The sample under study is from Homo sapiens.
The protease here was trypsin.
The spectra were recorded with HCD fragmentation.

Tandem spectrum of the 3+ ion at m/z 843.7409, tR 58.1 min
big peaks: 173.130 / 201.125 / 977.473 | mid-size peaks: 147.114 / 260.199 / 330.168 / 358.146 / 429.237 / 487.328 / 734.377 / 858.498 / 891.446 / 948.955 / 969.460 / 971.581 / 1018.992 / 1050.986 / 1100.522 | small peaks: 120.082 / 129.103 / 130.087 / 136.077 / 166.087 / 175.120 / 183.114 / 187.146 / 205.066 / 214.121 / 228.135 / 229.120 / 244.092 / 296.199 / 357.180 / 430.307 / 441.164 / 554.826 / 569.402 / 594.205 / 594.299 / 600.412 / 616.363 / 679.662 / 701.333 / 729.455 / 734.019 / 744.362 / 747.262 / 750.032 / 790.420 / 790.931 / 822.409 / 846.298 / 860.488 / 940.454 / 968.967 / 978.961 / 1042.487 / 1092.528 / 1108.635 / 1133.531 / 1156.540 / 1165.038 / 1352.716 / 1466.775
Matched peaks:
147.114,y1
260.199,y2
187.146,y3++
430.307,y4
487.328,y5
600.412,y6
729.455,y7
858.498,y8
971.581,y9
1108.635,y10
554.826,y10++
1352.716,y12
734.377,y13++
1050.986,y19++
1100.522,y20++
734.019,y20+++
1165.038,y21++
201.125,b2
330.168,b3
429.237,b4
129.103,y1-H2O
130.087,y1-NH3
1156.540,y21-NH3++
183.114,b2-H2O
173.130,a2
228.135,internal LGG
229.120,internal EV
357.180,internal ELGG
Candidate: SIEVMGDGC[Carbamidomethyl]LN[Deamidated]DEHLEELGGILK
Match confidence: 0.99
Also possible: none in contention
Mods: carbamidomethylation on C9 and deamidation on N11
Monoisotopic mass: 2528.1775 Da
Precursor error: +9.3 ppm
Explained intensity: 62%
Cleavages seen: 15 of 22
Organism: Homo sapiens
Measured neutral mass: 2528.201 Da